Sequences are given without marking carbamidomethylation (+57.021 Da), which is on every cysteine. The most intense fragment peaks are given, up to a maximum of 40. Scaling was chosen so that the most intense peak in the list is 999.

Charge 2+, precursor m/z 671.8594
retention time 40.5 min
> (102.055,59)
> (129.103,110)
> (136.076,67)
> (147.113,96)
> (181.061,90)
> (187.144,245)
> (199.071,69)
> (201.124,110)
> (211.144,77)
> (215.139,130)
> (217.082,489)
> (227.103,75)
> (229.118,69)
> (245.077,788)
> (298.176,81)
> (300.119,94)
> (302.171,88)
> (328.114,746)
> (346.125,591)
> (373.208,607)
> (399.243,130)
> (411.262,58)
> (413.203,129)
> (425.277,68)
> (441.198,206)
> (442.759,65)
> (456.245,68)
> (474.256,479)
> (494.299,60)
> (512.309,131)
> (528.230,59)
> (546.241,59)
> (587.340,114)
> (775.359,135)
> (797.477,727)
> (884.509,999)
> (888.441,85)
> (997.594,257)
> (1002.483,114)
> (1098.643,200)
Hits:
1. DETISPLITPEK [99%]
PTMs: none | Formula: C59H99N13O22 | Calculated monoisotopic mass: 1341.7028 Da | Precursor mass error: +1.1 ppm | Share of listed intensity explained: 88% | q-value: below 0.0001 | Precursor neutral mass: 1341.704 Da
Peak labels: {"102.055": "imm E", "129.103": "y1-H2O", "147.113": "y1", "187.144": "int(TI-CO)", "201.124": "int(IS)", "211.144": "int(PL)", "215.139": "int(TI)", "217.082": "a2", "227.103": "int(PE)", "245.077": "b2", "298.176": "int(ISP)", "302.171": "int(TIS)", "328.114": "b3-H2O", "346.125": "b3", "373.208": "y3", "399.243": "y7 2+", "411.262": "int(ISPL)", "425.277": "int(PLIT)", "441.198": "b4-H2O", "442.759": "y8 2+", "456.245": "y4-H2O", "474.256": "y4", "528.230": "b5-H2O", "546.241": "b5", "587.340": "y5", "797.477": "y7", "884.509": "y8", "997.594": "y9", "1098.643": "y10"}

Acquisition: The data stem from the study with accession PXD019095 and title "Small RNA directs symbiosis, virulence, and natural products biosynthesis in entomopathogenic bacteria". The sample comes from Photorhabdus laumondii. Protease for the digest: trypsin. MS instrument: Q Exactive.